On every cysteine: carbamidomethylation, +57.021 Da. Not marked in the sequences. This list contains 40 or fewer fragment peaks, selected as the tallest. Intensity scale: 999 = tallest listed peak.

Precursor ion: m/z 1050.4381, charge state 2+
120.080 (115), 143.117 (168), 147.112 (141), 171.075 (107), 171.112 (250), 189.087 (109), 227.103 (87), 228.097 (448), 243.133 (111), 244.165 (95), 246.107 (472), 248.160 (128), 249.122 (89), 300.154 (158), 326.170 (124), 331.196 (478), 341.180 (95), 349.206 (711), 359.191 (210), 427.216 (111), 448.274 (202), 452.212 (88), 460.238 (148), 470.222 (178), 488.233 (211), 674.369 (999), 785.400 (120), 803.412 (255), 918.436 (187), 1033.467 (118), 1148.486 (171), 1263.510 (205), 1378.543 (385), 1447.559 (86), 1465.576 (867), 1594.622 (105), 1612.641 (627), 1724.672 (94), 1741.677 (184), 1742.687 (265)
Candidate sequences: {"STGLEFSDDDDDEPEVTTK": 0.99}
Modifications: none | Molecular formula: C86H130N20O41 | Calculated monoisotopic mass: 2098.8702 Da | Bonds covered: 16 of 18 | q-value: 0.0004 | Protein match: Major antigen-like (LOC116302485, A0A6P8ILG1) | Observed mass: 2098.862 Da | Peptide ends: one end was not made by the enzyme | Residues the ladder does not order: S1-T2, P14-E15
Peaks accounted for: F immonium (120.080); internal GL-CO (143.117); y1 (147.112); b2-H2O (171.075); internal GL (171.112); b2 (189.087); internal EP (227.103); b3-H2O (228.097); internal LE (243.133); b3 (246.107); y2 (248.160); internal GLE (300.154); internal PEV (326.170); y3-H2O (331.196); b4-H2O (341.180); y3 (349.206); b4 (359.191); internal PEVT (427.216); y4 (448.274); a5 (460.238); b5-H2O (470.222); b5 (488.233); y6 (674.369); y7-H2O (785.400); y7 (803.412); y8 (918.436); y9 (1033.467); y10 (1148.486); y11 (1263.510); y12 (1378.543); y13-H2O (1447.559); y13 (1465.576); y14-H2O (1594.622); y14 (1612.641); y15-NH3 (1724.672); y15 (1741.677); y15 13C (1742.687)

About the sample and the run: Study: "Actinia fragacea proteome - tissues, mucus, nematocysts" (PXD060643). The sample derives from Actinia fragacea. Sample conditions: extract: SDT buffer protein extract, trypsin digest. Digestion enzyme: trypsin. Spectra were acquired on Q Exactive HF.